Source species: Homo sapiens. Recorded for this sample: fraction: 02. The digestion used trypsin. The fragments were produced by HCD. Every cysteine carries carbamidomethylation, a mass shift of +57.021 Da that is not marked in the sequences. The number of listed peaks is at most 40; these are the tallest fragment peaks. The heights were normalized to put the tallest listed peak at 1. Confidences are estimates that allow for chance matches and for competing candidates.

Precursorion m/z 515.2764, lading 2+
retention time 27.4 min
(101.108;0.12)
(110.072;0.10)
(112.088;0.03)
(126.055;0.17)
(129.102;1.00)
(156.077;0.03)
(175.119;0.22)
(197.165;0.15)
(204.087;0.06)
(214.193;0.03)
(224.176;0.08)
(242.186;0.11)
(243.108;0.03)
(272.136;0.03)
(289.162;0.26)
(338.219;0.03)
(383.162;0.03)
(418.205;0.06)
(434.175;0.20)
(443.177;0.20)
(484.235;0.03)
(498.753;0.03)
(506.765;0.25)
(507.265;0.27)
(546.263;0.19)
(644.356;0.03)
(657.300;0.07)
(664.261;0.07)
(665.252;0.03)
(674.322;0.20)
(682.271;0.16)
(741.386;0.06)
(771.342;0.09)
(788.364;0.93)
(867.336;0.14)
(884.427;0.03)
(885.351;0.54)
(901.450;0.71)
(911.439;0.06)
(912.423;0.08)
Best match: KLNQQENR
Reliability: almost certain
Modified residues: none | Elemental formula: C41H72N16O15 | Theoretical neutral mass: 1028.5363 Da | Precursor error: +1.9 ppm | Matched intensity: 55% | Source protein: Filamin A-interacting protein 1-like (FILIP1L, Q4L180) | Species: Homo sapiens | Neutral mass: 1028.538 Da | Order taken from the database: none
What each peak is: a1 = 101.108; immonium R-NH3 = 112.088; y1 = 175.119; a2 = 214.193; b2-H2O = 224.176; b2 = 242.186; NQ internal = 243.108; y2-NH3 = 272.136; y2 = 289.162; b3-H2O = 338.219; y3 = 418.205; p-NH3 2+ = 506.765; p-NH3 2+ isotope = 507.265; y4 = 546.263; y5-NH3 = 657.300; y5 = 674.322; b6 = 741.386; y6-NH3 = 771.342; y6 = 788.364; y7-NH3 = 884.427; y7 = 901.450